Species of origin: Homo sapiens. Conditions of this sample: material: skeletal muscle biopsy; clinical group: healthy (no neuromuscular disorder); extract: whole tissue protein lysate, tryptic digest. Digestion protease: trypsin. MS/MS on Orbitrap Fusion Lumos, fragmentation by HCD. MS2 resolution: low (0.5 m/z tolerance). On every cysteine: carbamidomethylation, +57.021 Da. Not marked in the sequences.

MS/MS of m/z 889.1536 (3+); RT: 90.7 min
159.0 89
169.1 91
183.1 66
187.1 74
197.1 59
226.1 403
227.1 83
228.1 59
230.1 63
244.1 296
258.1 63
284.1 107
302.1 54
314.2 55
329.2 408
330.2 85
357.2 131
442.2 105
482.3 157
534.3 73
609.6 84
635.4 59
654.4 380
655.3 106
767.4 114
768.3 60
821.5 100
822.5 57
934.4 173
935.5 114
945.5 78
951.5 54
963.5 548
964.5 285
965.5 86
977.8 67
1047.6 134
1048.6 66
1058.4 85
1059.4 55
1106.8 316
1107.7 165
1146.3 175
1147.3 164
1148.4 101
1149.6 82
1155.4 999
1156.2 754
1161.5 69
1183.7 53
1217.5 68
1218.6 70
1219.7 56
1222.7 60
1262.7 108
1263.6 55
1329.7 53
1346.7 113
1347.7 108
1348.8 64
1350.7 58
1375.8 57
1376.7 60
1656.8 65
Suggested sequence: VSGLPPPELTWLLNGQPVLPDASHK
Assignment confidence: 0.99
Could also be: -
Formula: C123H193N31O35
Intensity explained: 58%
Bond coverage: 12 of 24
Taxon: Homo sapiens
Observed mass: 2664.439 Da
Annotated peaks: 159.0 = immonium W, 169.1 = b2-H2O, 187.1 = b2, 226.1 = b3-H2O, 244.1 = b3, 284.1 = y2, 329.2 = a4, 357.2 = b4, 442.2 = y4, 482.3 = y9^2, 534.3 = b6-NH3, 654.4 = y6, 655.3 = y6 iso1, 767.4 = y7, 768.3 = y7 iso1, 963.5 = y9, 964.5 = y9 iso1, 1058.4 = y19^2, 1106.8 = y20^2, 1149.6 = a11, 1155.4 = y21^2, 1262.7 = y12, 1263.6 = y12 iso1, 1375.8 = y13, 1376.7 = y13 iso1, 1656.8 = y15-H2O